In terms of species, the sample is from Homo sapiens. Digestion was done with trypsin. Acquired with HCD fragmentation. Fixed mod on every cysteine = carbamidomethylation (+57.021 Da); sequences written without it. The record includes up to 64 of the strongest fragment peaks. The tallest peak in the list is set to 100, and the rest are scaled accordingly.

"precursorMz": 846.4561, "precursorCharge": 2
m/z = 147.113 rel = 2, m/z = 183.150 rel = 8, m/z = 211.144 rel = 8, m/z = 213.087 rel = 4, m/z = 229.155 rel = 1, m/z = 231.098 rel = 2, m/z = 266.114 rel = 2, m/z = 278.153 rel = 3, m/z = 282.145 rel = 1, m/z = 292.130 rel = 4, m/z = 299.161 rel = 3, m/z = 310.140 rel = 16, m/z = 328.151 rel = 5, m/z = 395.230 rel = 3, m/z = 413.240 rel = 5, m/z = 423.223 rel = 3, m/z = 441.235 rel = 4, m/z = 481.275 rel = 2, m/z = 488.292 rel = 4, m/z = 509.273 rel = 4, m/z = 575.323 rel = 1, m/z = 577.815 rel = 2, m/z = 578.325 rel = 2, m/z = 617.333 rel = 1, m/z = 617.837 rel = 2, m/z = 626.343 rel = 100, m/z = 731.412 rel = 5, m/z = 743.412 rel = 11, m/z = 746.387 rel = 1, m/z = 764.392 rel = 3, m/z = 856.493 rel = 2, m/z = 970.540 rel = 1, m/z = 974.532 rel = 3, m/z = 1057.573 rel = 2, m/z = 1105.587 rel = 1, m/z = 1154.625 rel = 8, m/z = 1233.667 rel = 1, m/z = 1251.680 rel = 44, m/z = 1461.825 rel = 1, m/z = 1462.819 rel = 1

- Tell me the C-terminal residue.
  Lysine [K].

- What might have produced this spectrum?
  ETPLPPSNLPASPLMK
Estimated confidence: secure, 99%
Also possible: none

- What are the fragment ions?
  147.113 -> y1, 278.153 -> y2, 488.292 -> y4, 575.323 -> y5, 743.412 -> y7, 856.493 -> y8, 970.540 -> y9, 1057.573 -> y10, 1154.625 -> y11, 577.815 -> y11(2+), 1251.680 -> y12, 626.343 -> y12(2+), 1461.825 -> y14, 731.412 -> y14(2+), 231.098 -> b2, 328.151 -> b3, 441.235 -> b4, 1233.667 -> y12-18, 213.087 -> b2-18, 310.140 -> b3-18, 423.223 -> b4-18, 617.333 -> b6-18, 413.240 -> a4, 183.150 -> internal-PL-28, 211.144 -> internal-PL, 282.145 -> internal-PPS, 395.230 -> internal-LPPS, 509.273 -> internal-PPSNL, 1462.819 -> y14 isotope

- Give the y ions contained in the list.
  y1, y2, y4, y5, y7, y8, y9, y10, y11, y12 and y14.

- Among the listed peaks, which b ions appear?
  b2, b3 and b4.